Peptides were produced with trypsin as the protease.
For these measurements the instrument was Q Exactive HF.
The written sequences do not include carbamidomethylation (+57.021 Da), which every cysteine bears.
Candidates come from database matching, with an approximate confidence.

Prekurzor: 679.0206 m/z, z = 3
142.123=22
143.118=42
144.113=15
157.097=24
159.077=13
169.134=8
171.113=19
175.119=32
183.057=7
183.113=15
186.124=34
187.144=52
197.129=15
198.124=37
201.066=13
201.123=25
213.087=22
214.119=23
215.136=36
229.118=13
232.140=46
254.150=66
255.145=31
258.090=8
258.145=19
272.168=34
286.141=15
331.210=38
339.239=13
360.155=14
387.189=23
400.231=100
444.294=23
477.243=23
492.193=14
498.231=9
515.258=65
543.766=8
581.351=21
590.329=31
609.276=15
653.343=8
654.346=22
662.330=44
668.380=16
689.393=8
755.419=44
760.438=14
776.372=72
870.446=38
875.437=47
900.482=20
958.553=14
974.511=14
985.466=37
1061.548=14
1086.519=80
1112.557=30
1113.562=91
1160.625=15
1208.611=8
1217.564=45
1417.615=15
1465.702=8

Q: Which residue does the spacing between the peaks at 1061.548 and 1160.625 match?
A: The separation is 99.077, consistent with valine (V) at residue mass 99.068.

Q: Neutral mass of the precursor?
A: Neutral mass = 3 × (m/z − 1.00728) = 2034.040 Da.

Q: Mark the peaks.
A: y1 = 175.119; y2 = 272.168; y4 = 400.231; y5 = 515.258; y6 = 662.330; y7 = 776.372; y8 = 875.437; y9 = 974.511; y11 = 1208.611; y13 = 1465.702; b2 = 171.113; b10 = 1061.548; b11 = 1160.625; y2-NH3 = 255.145; y5-NH3 = 498.231; b3-H2O = 254.150; a2 = 143.118; int PCSF = 492.193

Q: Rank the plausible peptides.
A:
#1 GLTIGKPCSFVVNFN[Deamidated]GAPR - confident, 99%

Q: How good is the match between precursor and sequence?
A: Computed m/z 679.0192, giving +2.1 ppm error.